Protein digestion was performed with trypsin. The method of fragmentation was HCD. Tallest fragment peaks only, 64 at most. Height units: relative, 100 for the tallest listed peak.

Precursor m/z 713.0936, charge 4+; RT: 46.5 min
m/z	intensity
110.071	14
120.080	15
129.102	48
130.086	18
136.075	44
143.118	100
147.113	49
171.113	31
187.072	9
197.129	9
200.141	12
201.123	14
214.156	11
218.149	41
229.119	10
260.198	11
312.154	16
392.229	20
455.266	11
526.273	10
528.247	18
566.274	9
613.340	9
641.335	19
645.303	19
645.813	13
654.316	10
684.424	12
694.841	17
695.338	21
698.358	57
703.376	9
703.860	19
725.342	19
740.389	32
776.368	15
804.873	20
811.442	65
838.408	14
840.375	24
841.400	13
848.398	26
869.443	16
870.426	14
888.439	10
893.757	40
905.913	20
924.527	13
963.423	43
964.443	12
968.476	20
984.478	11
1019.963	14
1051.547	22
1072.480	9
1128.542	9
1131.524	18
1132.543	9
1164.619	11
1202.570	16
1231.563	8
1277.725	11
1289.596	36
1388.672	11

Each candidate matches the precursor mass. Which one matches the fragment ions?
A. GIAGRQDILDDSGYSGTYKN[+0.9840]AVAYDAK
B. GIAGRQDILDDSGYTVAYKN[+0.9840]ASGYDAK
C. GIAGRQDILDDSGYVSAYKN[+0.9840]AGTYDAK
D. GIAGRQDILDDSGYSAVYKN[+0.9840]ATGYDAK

C; GIAGRQDILDDSGYVSAYKN[+0.9840]AGTYDAK. The counts of b and y ions that match are 16 for A, 16 for B, 25 for C and 22 for D.

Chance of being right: 0.99
Fragment assignments: 143.118 is a2, 811.442 is b8, 698.358 is b7, 147.113 is y1, 129.102 is y1-18, 136.075 is imm(Y), 963.423 is y18^2+, 218.149 is y2, 893.757 is y25^3+, 1289.596 is y12, 171.113 is b2, 848.398 is y16^2+, 840.375 is y8, 695.338 is y13^2+ iso1, 905.913 is y17^2+, 968.476 is y9, 804.873 is y15^2+, 725.342 is y7, 645.303 is y12^2+, 130.086 is y1-17, 1131.524 is y10, 694.841 is y13^2+, 1202.570 is y11, 776.368 is y14^2+, 201.123 is y2-17, 1019.963 is y19^2+, 924.527 is b9, 200.141 is y2-18, 455.266 is b5, 1388.672 is y13, 214.156 is a3, 654.316 is y6, 229.119 is internal-DI, 187.072 is internal-N[+0.9840]A, 566.274 is y10^2+